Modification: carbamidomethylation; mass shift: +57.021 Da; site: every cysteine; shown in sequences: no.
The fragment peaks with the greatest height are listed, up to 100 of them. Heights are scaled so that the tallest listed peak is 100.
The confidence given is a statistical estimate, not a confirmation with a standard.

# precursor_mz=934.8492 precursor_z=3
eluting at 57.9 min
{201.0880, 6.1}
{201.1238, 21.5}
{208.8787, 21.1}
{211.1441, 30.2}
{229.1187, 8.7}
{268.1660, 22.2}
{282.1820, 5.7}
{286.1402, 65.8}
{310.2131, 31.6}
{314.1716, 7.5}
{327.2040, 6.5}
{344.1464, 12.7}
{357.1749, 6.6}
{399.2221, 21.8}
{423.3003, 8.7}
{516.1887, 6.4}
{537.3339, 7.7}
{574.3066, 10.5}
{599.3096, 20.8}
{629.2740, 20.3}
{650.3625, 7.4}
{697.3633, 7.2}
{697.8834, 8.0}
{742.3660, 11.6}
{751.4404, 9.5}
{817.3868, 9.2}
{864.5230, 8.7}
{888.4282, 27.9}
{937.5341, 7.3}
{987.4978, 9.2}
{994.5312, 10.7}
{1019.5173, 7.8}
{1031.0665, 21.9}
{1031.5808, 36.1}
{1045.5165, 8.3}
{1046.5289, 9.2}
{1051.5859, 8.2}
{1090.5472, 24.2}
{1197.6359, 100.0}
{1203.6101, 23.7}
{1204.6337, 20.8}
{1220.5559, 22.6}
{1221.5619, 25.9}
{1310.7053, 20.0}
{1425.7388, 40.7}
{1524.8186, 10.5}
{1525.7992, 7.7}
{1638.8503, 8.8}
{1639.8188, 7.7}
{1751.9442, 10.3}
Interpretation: GLDIDDLPLVINVDLPIVAQDYVHR
Posterior probability: 99%
PTMs: none; Chemical formula: C127H204N32O39; Intensity explained: 59%; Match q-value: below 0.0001; Neutral mass: 2801.526 Da
Fragment annotation: 574.3066 [y4], 817.3868 [y6 +QD], 888.4282 [y7 +A], 987.4978 [y8 +V], 1197.6359 [y10 +PI], 1310.7053 [y11 +L], 1425.7388 [y12 +D], 1524.8186 [y13 +V], 1638.8503 [y14 +N], 1751.9442 [y15 +I], 1031.0665 [y18++ +PLV], 286.1402 [b3 +GLD], 399.2221 [b4 +I], 629.2740 [b6 +DD], 742.3660 [b7 +L], 1051.5859 [b10 +PLV], 201.1238 [internal LD-CO], 211.1441 [internal LP], 229.1187 [internal LD], 310.2131 [internal PLV], 327.2040 [internal VIN], 344.1464 [internal DID], 537.3339 [internal PLVIN]

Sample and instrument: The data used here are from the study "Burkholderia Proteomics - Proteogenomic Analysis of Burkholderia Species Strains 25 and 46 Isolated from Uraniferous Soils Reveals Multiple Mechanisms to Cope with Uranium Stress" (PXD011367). Biological source: Burkholderia sp. H5.7(2011). The sample was digested using trypsin. Acquired on Q Exactive.